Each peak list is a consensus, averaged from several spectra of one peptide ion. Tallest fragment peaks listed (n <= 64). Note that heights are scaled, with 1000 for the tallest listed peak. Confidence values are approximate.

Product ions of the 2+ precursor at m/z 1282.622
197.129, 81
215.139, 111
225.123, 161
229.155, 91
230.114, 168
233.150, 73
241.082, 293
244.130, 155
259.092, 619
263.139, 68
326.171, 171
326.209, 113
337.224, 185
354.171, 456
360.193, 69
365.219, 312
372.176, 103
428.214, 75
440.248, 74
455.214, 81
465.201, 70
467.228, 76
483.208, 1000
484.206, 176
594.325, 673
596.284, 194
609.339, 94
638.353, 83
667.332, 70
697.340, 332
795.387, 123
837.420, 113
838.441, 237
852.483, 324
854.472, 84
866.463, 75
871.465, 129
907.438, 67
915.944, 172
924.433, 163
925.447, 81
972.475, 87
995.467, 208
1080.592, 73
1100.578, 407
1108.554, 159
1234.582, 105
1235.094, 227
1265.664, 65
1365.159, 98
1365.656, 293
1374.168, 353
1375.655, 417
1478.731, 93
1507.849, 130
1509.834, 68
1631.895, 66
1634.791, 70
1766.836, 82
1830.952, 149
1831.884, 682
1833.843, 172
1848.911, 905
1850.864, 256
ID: LTDEEKQNQLEQLAEQYDELK (prob. 0.90)
Chemical formula: C109H174N28O43
Bonds covered: 9 of 20
Source protein: DNA-directed RNA polymerase subunit beta (rpoB, P0A8V2)
Organism: Escherichia coli
Explained peaks:
* 197.129 = b2-H2O
* 215.139 = b2
* 667.332 = y5
* 795.387 = y6
* 915.944 = y15-H2O²⁺
* 924.433 = y7
* 925.447 = y7 iso1
* 995.467 = y8
* 1108.554 = y9
* 1365.656 = y11
* 1478.731 = y12
* 1831.884 = y15-NH3
* 1848.911 = y15

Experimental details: The sample is from Escherichia coli. Which fragmentation method? HCD.